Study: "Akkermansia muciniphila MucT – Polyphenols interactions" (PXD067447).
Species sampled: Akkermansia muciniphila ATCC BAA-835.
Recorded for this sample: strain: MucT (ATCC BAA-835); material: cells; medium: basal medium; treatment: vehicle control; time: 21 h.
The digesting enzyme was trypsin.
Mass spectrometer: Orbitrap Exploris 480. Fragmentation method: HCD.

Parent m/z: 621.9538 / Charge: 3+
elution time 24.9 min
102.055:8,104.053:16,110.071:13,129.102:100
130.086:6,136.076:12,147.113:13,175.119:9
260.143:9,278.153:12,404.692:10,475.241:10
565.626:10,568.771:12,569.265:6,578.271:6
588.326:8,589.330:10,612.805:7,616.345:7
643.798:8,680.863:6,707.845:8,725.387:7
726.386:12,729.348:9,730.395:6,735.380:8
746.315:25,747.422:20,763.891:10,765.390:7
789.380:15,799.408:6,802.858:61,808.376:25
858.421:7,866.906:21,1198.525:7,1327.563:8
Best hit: MKIYRPSDTCFDEMK - good, 90%
Chemical formula: C80H126N20O25S3
Calculated mass: 1862.8365 Da
Precursor mass error: +1.6 ppm
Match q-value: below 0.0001
Taxon: Akkermansia muciniphila
Measured neutral mass: 1862.840 Da
Order not fixed by the main ion series: Y4-E13
Annotated peaks:
- y1-H2O, 129.102
- y13 2+, 802.858
- y12 2+, 746.315
- y14 2+, 866.906
- imm(M), 104.053
- y1, 147.113
- imm(Y), 136.076
- y2, 278.153
- b2, 260.143
- imm(E), 102.055
- y14 3+, 578.271
- y1-NH3, 130.086